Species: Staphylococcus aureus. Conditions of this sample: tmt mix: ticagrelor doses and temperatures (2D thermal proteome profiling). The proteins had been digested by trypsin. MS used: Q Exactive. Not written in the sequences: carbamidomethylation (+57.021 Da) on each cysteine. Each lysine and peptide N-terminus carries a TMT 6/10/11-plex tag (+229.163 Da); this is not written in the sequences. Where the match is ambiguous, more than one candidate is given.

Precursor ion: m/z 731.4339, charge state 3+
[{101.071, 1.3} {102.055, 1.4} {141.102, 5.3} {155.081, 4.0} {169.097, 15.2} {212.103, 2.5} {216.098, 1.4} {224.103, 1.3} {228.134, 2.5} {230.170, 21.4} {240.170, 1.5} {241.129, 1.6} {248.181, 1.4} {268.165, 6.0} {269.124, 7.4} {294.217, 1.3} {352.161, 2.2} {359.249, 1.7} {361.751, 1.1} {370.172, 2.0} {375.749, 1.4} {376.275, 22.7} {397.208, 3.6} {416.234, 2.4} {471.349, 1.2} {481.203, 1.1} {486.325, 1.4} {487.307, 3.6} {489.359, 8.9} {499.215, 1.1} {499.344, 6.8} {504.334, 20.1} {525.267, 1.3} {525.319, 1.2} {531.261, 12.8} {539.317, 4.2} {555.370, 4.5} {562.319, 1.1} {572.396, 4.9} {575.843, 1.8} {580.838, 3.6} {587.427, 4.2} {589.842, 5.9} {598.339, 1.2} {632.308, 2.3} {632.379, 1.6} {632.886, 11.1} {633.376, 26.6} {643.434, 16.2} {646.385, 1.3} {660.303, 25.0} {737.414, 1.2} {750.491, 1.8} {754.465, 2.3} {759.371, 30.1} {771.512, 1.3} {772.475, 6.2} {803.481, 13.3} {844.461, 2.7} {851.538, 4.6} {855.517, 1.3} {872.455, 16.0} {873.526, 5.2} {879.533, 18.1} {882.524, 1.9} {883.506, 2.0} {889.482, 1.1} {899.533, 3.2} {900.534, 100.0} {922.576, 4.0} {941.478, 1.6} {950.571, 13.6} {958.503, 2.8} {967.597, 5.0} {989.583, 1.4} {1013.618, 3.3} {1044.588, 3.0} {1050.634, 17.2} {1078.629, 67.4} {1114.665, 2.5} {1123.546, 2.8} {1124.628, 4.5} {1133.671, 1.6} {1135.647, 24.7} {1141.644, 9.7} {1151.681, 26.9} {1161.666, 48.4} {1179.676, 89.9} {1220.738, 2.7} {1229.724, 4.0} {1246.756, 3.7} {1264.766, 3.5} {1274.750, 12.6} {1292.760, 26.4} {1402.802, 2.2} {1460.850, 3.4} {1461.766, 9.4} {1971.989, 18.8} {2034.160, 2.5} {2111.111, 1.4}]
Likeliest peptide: KYEAQTIPAVEQK
Confidence: 0.99
Modifications: only the fixed ones
Precursor error: -1.0 ppm
Bond coverage: 12 of 12
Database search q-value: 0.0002
Protein match: Putative NAD(P)H nitroreductase SAV2523 (SAV2523, Q99RB2)
Protein's organism: Staphylococcus aureus
Peaks accounted for: imm. Q at 101.071, imm. E at 102.055, internal PA-CO at 141.102, internal PA at 169.097, intact tag at 230.170, internal PAV at 268.165, b1++ at 294.217, y1-NH3+ at 359.249, b2++ at 375.749, y1+ at 376.275, internal PAVE at 397.208, y2-H2O+ at 486.325, y2-NH3+ at 487.307, y2+ at 504.334, internal PAVEQ at 525.267, b1+ at 587.427, y3+ at 633.376, b2+ at 750.491, y5+ at 803.481, a3+ at 851.538, b3+ at 879.533, y6-H2O+ at 882.524, y6-NH3+ at 883.506, y6+ at 900.534, a4+ at 922.576, b4+ at 950.571, y7+ at 1013.618, a5+ at 1050.634, b5+ at 1078.629, y8+ at 1114.665, a6+ at 1151.681, b6-H2O+ at 1161.666, b6+ at 1179.676, a7+ at 1264.766, b7-H2O+ at 1274.750, b7+ at 1292.760, b9+ at 1460.850